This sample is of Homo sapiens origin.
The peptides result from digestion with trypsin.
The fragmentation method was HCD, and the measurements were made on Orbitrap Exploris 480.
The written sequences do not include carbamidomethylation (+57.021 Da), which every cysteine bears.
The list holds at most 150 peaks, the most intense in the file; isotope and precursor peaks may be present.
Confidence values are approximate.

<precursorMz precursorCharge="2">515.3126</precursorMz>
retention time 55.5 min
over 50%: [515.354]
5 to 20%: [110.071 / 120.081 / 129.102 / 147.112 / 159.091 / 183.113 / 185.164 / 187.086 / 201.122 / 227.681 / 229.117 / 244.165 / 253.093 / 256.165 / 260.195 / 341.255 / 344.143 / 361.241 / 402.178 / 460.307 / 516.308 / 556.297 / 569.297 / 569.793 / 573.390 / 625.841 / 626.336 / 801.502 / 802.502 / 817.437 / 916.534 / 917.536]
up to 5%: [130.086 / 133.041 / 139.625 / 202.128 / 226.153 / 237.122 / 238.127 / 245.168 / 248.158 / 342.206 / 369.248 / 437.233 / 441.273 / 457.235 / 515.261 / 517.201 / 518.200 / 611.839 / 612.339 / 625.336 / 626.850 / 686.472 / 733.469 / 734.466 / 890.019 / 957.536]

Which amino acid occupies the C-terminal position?
Lysine (K)

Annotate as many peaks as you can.
y1 = 147.112; y2 = 248.158; y3 = 361.241; y4 = 460.307; y5 = 573.390; y6 = 686.472; y7 = 801.502; y8 = 916.534; b2 = 229.117; b3 = 344.143; b4 = 457.235; y1-H2O = 129.102; y1-NH3 = 130.086; a2 = 201.122; a2 iso1 = 202.128; y7 iso1 = 802.502; y8 iso1 = 917.536

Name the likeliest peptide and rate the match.
LDDIIVLTK, near certain

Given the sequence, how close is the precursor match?
The theoretical m/z is 515.3132, which gives an error of -1.1 ppm.

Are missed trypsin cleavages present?
It has none.

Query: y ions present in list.
y1, y2, y3, y4, y5, y6, y7 and y8.